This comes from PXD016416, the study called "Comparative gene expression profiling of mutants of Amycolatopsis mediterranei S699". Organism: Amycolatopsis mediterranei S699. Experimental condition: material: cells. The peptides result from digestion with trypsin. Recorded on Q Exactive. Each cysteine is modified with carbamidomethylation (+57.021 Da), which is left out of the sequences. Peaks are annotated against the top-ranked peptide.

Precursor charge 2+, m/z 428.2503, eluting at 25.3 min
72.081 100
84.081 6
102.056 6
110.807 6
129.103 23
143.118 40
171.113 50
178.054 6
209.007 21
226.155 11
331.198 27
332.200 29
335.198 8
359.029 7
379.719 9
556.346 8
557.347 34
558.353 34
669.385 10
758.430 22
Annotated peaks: y3 +PSK at 331.198, y5 +PK at 556.346, b2 +VA at 171.113, y1-18 at 129.103, a2 at 143.118, int PK at 226.155, immonium V at 72.081, immonium K-17 at 84.081, immonium E at 102.056
Possible sequences:
  VAEPKPSK | 0.90
Molecular formula: C38H66N10O12
Calculated monoisotopic mass: 854.4862 Da
Precursor mass error: -0.1 ppm
Bonds covered: 3 of 7
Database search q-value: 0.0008
Organism: Amycolatopsis mediterranei